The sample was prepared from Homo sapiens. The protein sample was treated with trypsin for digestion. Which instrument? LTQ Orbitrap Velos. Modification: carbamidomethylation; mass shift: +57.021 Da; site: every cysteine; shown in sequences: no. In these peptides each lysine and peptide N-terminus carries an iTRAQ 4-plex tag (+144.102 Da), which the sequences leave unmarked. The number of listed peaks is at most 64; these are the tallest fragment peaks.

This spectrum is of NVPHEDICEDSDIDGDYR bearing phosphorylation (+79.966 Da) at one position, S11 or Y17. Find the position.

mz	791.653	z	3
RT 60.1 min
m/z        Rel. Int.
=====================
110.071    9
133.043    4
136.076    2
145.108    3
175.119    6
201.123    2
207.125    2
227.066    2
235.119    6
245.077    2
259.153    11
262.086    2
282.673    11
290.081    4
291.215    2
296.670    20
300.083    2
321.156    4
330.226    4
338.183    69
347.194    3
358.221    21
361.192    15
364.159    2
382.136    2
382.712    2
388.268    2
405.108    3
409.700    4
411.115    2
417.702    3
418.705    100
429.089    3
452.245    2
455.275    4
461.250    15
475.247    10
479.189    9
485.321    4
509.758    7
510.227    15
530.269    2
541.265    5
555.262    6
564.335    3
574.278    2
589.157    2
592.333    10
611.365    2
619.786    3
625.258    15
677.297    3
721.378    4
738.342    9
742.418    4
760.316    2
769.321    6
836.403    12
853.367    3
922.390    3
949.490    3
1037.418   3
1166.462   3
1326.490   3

The assignment to S11 agrees with y2+ at 338.183, y4+ at 510.227 and y5+ at 625.258, while the assignment to Y17 does not. The modification lies on S11, hence NVPHEDICEDS(ph)DIDGDYR.

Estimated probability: 0.99
Labelled peaks:
| m/z | ion |
|---|---|
| 110.071 | imm(H) |
| 133.043 | imm(C(cam)) |
| 136.076 | imm(Y) |
| 145.108 | whole tag |
| 175.119 | y1+ |
| 207.125 | int PH-CO |
| 227.066 | int ED-H2O |
| 235.119 | int PH |
| 245.077 | int ED |
| 259.153 | b1+ |
| 262.086 | int CE-CO |
| 290.081 | int CE |
| 296.670 | b4++ |
| 321.156 | y2-NH3+ |
| 330.226 | a2+ |
| 338.183 | y2+ |
| 358.221 | b2+ |
| 361.192 | b5++ |
| 364.159 | int PHE |
| 382.136 | int HED |
| 405.108 | int CED |
| 409.700 | b6-H2O++ |
| 418.705 | b6++ |
| 455.275 | b3+ |
| 475.247 | b7++ |
| 479.189 | int PHED |
| 510.227 | y4+ |
| 555.262 | b8++ |
| 564.335 | a4+ |
| 592.333 | b4+ |
| 619.786 | b9++ |
| 625.258 | y5+ |
| 677.297 | b10++ |
| 721.378 | b5+ |
| 738.342 | y6+ |
| 769.321 | b12-H3PO4++ |
| 836.403 | b6+ |
| 853.367 | y7+ |
| 922.390 | y8-H3PO4+ |
| 949.490 | b7+ |
| 1037.418 | y9-H3PO4+ |
| 1166.462 | y10-H3PO4+ |
| 1326.490 | y11-H3PO4+ |